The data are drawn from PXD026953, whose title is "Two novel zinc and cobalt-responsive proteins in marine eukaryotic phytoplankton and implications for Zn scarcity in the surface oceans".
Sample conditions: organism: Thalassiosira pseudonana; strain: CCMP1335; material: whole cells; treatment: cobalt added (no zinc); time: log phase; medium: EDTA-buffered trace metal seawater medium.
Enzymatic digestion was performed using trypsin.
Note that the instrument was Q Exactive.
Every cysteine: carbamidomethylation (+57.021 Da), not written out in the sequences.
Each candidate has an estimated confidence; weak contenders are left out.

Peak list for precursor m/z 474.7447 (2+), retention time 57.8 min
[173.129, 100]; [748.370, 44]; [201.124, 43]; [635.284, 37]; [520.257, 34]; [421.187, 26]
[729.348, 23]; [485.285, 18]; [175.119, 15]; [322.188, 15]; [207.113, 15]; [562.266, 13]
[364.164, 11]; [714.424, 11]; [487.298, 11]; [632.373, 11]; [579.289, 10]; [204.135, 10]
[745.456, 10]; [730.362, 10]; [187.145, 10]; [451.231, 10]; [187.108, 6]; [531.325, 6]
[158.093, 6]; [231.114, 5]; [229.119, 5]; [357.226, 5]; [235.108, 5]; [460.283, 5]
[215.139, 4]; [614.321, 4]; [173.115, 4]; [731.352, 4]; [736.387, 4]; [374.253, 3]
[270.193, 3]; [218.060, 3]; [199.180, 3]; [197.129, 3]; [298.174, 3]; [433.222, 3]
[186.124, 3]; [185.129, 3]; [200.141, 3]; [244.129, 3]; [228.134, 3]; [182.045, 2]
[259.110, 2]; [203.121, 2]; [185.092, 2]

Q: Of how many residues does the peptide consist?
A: 9 residues long.

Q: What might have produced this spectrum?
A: SLLDVGCGK
Confidence: high

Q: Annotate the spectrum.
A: 173.13 a2, 186.12 y2-H2O, 187.11 y2-NH3, 201.12 b2, 204.14 y2, 218.06 internal-GC, 229.12 internal-LD, 364.16 y3, 421.19 y4, 520.26 y5, 635.28 y6, 730.36 y7-H2O, 748.37 y7

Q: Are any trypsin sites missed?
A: No missed cleavages.

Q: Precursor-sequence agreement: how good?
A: The expected m/z is 474.7446, making the error +0.2 ppm.

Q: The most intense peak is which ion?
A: m/z 173.129 corresponds to a2, i.e. the first 2 residues (SL), charge 1+, minus CO.

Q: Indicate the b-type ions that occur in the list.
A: b2.